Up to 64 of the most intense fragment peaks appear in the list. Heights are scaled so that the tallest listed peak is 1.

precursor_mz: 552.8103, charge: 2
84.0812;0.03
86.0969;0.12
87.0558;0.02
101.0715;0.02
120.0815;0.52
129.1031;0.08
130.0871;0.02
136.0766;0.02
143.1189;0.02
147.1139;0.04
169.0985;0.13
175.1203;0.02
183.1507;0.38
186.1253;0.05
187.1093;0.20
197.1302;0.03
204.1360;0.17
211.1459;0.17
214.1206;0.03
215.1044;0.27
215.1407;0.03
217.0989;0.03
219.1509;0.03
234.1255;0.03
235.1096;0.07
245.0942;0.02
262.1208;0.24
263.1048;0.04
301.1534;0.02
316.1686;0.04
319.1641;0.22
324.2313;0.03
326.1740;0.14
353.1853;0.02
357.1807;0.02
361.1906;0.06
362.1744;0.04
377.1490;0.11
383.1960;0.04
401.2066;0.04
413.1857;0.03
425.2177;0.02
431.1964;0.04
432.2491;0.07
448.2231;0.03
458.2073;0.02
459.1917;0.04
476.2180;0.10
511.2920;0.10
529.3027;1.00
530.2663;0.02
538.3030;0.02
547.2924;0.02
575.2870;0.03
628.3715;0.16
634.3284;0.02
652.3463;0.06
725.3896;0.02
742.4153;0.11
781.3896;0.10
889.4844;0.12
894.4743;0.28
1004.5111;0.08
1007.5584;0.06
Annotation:
y1 +R 175.12
y3 +YS 425.22
y4 +L 538.30
y5 +N 652.35
y6 +E 781.39
y7 +L 894.47
y8 +I 1007.56
b2 +PI 211.15
b3 +L 324.23
a2 183.15
internal LEN 357.18
imm L/I 86.10
imm N 87.06
imm Y 136.08
Assignment: PILENLYSR
Reliability: 99%
PTMs: none | Molecular formula: C50H81N13O15 | Bonds covered: 7 of 8 | Source protein: Trehalose synthase complex regulatory subunit TSL1 (TSL1, P38427) | Species: Saccharomyces cerevisiae

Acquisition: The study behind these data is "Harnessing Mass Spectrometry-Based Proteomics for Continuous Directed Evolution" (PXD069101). Sample source (organism): Saccharomyces cerevisiae. Conditions of this sample: method: nano C18 LC, Orbitrap Fusion DDA, label-free. The sample was digested using trypsin. Ions fragmented via HCD.